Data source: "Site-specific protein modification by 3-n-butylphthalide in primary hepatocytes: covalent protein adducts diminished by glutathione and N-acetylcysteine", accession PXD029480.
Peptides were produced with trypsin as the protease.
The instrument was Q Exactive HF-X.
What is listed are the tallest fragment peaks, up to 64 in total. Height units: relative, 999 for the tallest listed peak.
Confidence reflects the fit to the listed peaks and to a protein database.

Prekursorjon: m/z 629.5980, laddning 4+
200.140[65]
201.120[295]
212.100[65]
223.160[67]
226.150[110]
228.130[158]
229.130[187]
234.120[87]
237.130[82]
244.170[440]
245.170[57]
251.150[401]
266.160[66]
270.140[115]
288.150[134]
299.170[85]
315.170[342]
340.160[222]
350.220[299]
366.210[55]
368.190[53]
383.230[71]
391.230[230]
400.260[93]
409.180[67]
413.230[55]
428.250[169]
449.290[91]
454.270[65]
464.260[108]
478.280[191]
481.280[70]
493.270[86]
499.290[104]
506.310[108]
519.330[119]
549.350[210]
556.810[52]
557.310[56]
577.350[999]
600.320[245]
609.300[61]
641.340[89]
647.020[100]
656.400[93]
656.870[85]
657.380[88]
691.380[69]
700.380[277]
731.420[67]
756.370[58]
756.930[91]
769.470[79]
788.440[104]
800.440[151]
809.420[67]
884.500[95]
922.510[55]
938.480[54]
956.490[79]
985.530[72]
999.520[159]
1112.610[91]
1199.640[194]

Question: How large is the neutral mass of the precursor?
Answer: With 1.00728 as the proton mass, (m/z − 1.00728) × 4 = 2514.363 Da.

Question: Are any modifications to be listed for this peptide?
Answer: No, none.

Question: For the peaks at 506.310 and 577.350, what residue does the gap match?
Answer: Measured gap 71.040 versus residue mass 71.037: a match to alanine (A).

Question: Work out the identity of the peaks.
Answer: y2 +PK 244.170; y3 +F 391.230; y4 +K 519.330; y5 +H 656.400; y6 +L 769.470; y7 +D 884.500; y8 +D 999.520; y9 +L 1112.610; y9++ 556.810; y10 +S 1199.640; y10++ 600.320; y11++ +L 656.870; y12++ +S 700.380; y13++ +L 756.930; y14++ +S 800.440; y18+++ 647.020; b2 +LH 251.150; b3 +V 350.220; b4 +V 449.290; b5 +G 506.310; b6 +A 577.350; b8 +PG 731.420; b8++ 366.210; b9 +G 788.440; y12-H2O++ 691.380; b11-H2O 985.530; b11-H2O++ 493.270; a6 549.350; int(HK) 266.160; int(PGGQ) 340.160; int(HKF) 413.230; y9++ isotope 557.310

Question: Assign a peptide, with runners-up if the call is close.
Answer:
1) LHVVGAPGGQSLSLSLDDLHKFPK [very strong, 99%]

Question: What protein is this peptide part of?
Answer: Sulfite oxidase, mitochondrial (Suox, Q07116), residues 233 to 256.

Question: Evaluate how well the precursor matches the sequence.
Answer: Taking 629.5971 as the calculated m/z, the error equals +1.4 ppm.

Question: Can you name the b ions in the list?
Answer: b2, b3, b4, b5, b6, b8 and b9.

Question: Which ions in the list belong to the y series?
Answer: y2, y3, y4, y5, y6, y7, y8, y9, y10, y11, y12, y13, y14 and y18.